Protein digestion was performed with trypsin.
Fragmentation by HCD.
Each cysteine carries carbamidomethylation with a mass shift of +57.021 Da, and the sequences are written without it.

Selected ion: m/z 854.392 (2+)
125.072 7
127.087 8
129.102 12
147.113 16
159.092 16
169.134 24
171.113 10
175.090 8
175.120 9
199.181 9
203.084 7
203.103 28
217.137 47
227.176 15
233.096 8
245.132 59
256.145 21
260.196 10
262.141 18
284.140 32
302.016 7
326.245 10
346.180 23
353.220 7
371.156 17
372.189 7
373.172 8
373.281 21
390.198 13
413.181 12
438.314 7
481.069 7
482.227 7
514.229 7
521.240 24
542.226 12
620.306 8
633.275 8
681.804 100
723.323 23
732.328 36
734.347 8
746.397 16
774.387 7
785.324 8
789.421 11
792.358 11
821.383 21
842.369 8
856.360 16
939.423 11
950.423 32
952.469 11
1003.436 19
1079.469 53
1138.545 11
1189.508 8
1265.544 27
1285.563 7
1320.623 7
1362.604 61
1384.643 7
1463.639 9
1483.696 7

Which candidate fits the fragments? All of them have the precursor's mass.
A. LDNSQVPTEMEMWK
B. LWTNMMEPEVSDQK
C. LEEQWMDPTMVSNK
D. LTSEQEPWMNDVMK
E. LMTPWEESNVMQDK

E; LMTPWEESNVMQDK. Matching b and y ions: 1 for A, 3 for B, 1 for C, 1 for D and 17 for E.

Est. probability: 99%
Labelled peaks: y1-18 129.102, y1 147.113, W immonium 159.092, a2 217.137, int MT 233.096, b2 245.132, int PW-28 256.145, y2 262.141, int PW 284.140, b3 346.180, y3-18 372.189, y3-17 373.172, y3 390.198, int PWE 413.181, int TPWE 514.229, y4 521.240, int PWEE 542.226, y5 620.306, y10(2+) 633.275, y11(2+) 681.804, y12-18(2+) 723.323, y12(2+) 732.328, y6 734.347, y7 821.383, y8 950.423, y9 1079.469, y10 1265.544, y11 1362.604, y12 1463.639
Further peaks fit a co-eluting peptide: AMDSDWFAENYM[+15.9949]GR (2+), giving y1 175.120, b2 203.084, y6 785.324, y7 856.360, y8 1003.436, y9 1189.508